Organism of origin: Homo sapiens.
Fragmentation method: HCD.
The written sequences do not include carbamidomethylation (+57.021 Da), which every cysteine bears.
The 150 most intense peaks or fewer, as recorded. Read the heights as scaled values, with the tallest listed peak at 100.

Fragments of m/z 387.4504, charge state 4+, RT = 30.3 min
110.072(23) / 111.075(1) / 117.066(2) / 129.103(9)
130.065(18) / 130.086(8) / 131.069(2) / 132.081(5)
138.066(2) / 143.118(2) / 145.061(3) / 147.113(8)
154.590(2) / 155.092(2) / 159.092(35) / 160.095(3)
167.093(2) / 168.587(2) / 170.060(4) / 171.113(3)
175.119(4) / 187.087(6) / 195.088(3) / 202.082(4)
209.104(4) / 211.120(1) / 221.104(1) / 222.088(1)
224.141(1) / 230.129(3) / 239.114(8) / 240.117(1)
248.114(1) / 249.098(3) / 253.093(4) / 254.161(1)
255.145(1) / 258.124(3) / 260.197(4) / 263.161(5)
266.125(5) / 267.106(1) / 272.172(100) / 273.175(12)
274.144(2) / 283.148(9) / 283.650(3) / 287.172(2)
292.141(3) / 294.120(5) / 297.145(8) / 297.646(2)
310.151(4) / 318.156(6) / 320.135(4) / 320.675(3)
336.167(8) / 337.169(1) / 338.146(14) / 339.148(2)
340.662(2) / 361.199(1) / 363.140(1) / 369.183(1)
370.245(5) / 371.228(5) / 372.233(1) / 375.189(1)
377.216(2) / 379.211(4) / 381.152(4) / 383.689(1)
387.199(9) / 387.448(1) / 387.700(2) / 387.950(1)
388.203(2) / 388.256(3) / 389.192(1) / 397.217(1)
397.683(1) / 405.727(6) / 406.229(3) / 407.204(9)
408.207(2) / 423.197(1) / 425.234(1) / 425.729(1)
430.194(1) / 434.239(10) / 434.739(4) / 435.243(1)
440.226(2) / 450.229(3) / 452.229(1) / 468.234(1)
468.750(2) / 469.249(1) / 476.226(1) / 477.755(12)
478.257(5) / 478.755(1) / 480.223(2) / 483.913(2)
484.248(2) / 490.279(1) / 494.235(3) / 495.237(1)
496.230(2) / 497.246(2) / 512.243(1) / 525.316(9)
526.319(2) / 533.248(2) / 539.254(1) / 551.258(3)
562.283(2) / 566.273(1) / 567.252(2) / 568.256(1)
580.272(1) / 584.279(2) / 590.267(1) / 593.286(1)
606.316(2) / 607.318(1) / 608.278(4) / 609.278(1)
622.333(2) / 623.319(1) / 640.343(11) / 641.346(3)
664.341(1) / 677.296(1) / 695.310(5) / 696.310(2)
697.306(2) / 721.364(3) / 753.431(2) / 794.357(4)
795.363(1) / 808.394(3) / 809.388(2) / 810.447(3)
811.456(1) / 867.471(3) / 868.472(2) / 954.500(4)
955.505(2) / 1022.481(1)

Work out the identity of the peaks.
110.072: imm. H
111.075: imm. H isotope
117.066: int(SG-CO)
129.103: y1-H2O
130.086: y1-NH3
145.061: int(SG)
147.113: y1
159.092: imm. W
160.095: imm. W isotope
168.587: b3++
171.113: a2
202.082: int(SGG)
209.104: int(HA)
211.120: int(TH-CO)
221.104: int(TH-H2O)
230.129: int(AW-CO)
239.114: int(TH)
240.117: int(TH) isotope
253.093: int(DH)
258.124: int(AW)
260.197: y2
263.161: y4++
266.125: int(HQ)
292.141: int(THA-H2O)
297.145: b5++
297.646: b5++ isotope
310.151: int(THA)
318.156: b3-H2O
320.675: y5++
336.167: b3
337.169: b3 isotope
340.662: b6++
370.245: y3-H2O
371.228: y3-NH3
372.233: y3-NH3 isotope
377.216: y6++
379.211: a4
381.152: int(DHQ)
387.448: prec++++
387.700: prec++++ isotope
387.950: prec++++ 2nd isotope
388.203: prec++++ 3rd isotope
389.192: b4-H2O
397.217: y7-NH3++
397.683: b8++
405.727: y7++
406.229: y7++ isotope
407.204: b4
408.207: b4 isotope
423.197: int(GLDH)
425.234: y8-H2O++
425.729: y8-NH3++
434.239: y8++
434.739: y8++ isotope
435.243: y8++ 2nd isotope
450.229: y12+++
468.750: y9-H2O++
469.249: y9-H2O++ isotope
477.755: y9++
478.257: y9++ isotope
478.755: y9++ 2nd isotope
483.913: y13+++
484.248: y13+++ isotope
494.235: int(LDHQ)
495.237: int(LDHQ) isotope
496.230: int(THAW)
525.316: y4
526.319: y4 isotope
562.283: y10-NH3++
580.272: b11++
593.286: b5
606.316: y11++
622.333: y5-H2O
623.319: y5-NH3
640.343: y5
641.346: y5 isotope
753.431: y6
794.357: b8
795.363: b8 isotope
810.447: y7
811.456: y7 isotope
867.471: y8
868.472: y8 isotope
954.500: y9
955.505: y9 isotope

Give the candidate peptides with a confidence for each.
PTHAWSGGLDHQLK [99%]

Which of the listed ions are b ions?
b3, b4, b5, b6, b8 and b11.

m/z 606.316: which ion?
m/z 606.316 is y11++: the last 11 residues (AWSGGLDHQLK), charge 2+.

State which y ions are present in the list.
y1, y2, y4, y5, y6, y7, y8, y9, y11, y12 and y13.